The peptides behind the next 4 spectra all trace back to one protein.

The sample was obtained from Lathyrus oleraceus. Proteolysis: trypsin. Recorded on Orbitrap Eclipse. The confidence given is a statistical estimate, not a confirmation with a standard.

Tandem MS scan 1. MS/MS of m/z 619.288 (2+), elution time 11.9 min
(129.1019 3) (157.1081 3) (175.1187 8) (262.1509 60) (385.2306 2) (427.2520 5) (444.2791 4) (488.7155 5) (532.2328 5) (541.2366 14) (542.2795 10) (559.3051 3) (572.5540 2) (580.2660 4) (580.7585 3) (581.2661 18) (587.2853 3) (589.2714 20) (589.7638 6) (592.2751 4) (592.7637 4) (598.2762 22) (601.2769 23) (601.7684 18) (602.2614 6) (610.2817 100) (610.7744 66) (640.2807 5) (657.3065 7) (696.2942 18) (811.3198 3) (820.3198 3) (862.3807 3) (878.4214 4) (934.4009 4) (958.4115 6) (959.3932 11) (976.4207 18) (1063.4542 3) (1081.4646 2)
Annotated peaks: 175.1187 = y1 +R, 262.1509 = y2 +S, 581.2661 = y5 +FGD, 696.2942 = y6 +D, 811.3198 = y7 +D, 1081.4646 = y10 +GGR, 541.2366 = y10²⁺, 427.2520 = b4, 542.2795 = b5 +D, 657.3065 = b6 +D, 976.4207 = b9 +FGD, 488.7155 = b9²⁺, 1063.4542 = b10 +S, 532.2328 = b10²⁺, 157.1081 = y1-H2O, 640.2807 = b6-NH3, 958.4115 = b9-H2O, 959.3932 = b9-NH3, 610.2817 = parent-H2O²⁺, 610.7744 = parent-NH3²⁺
Best candidate: RGGRDDFGDSR - 0.99

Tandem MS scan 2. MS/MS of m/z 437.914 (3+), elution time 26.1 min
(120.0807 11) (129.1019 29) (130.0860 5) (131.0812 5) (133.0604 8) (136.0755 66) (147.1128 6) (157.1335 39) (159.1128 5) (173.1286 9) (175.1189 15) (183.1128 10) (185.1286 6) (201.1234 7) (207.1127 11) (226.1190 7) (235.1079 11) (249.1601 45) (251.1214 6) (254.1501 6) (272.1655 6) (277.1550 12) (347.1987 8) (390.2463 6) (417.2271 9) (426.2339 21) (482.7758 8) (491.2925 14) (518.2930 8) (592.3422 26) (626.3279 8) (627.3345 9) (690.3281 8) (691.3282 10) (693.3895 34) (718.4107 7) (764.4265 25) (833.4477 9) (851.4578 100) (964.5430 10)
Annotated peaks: 175.1189 = y1 +R, 390.2463 = y3 +SK, 491.2925 = y4 +T, 592.3422 = y5 +T, 693.3895 = y6 +T, 347.1987 = y6²⁺, 764.4265 = y7 +A, 851.4578 = y8 +S, 426.2339 = y8²⁺, 964.5430 = y9 +I, 482.7758 = y9²⁺, 518.2930 = y10²⁺ +A, 277.1550 = b2 +LY, 833.4477 = y8-H2O, 417.2271 = y8-H2O²⁺, 249.1601 = a2, 157.1335 = int. AI-CO, 173.1286 = int. IS-CO, 183.1128 = int. IS-H2O, 185.1286 = int. AI, 201.1234 = int. IS, 207.1127 = int. YA-CO, 235.1079 = int. YA, 136.0755 = immonium Y
Best candidate: LYAISATTTSKR - 0.99

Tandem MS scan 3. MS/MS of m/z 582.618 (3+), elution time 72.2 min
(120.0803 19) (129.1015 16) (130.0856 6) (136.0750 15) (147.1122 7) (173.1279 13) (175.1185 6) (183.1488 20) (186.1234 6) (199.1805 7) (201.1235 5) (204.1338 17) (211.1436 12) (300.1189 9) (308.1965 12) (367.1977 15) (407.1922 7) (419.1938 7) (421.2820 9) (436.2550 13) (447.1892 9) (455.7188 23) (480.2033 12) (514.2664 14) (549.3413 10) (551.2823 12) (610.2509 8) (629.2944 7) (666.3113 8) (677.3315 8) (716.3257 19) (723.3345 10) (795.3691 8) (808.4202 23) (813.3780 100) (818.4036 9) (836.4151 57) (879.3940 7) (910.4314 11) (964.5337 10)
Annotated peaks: 147.1122 = y1 +K, 204.1338 = y2 +G, 367.1977 = y3 +Y, 514.2664 = y4 +F, 629.2944 = y5 +D, 716.3257 = y6 +S, 813.3780 = y7 +P, 407.1922 = y7²⁺, 910.4314 = y8 +P, 455.7188 = y8²⁺, 211.1436 = b2 +LP, 308.1965 = b3 +P, 421.2820 = b4 +L, 549.3413 = b5 +Q, 836.4151 = b8 +DDG, 129.1015 = y1-H2O, 130.0856 = y1-NH3, 186.1234 = y2-H2O, 795.3691 = y7-H2O, 818.4036 = b8-H2O, 183.1488 = a2, 808.4202 = a8, 300.1189 = int. PSD, 436.2550 = int. PPLQ, 447.1892 = int. PSDF, 551.2823 = int. PPLQD, 610.2509 = int. PSDFY, 666.3113 = int. PPLQDD, 120.0803 = immonium F, 136.0750 = immonium Y
Best candidate: LPPLQDDGPPSDFYGK - 0.99

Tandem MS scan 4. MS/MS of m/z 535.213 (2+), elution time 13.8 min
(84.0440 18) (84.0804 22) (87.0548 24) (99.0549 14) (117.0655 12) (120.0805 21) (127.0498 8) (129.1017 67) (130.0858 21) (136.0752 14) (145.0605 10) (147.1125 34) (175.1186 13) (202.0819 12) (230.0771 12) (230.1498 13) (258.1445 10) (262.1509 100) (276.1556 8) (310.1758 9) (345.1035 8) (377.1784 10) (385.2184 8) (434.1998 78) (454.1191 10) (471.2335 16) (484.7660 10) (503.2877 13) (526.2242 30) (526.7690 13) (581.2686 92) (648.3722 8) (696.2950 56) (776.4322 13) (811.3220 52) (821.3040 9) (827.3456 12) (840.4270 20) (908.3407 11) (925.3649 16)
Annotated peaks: 175.1186 = y1 +R, 262.1509 = y2 +S, 377.1784 = y3 +D, 434.1998 = y4 +G, 581.2686 = y5 +F, 696.2950 = y6 +D, 811.3220 = y7 +D, 925.3649 = y8 +N, 145.0605 = b2 +GS, 908.3407 = y8-NH3, 127.0498 = b2-H2O, 117.0655 = a2, 202.0819 = int. SN, 230.0771 = int. ND, 345.1035 = int. NDD, 87.0548 = immonium N, 120.0805 = immonium F
Best candidate: GSNDDFGDSR - 0.99

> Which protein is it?
RNA helicase (KIW84_030752, A0A9D4XTH6, Pisum sativum).

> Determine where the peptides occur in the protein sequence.
LYAISATTTSKR (340-351), LPPLQDDGPPSDFYGK (641-656), GSNDDFGDSR (685-694), RGGRDDFGDSR (695-705).

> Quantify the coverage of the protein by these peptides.
They cover 49 of 784 residues (6%).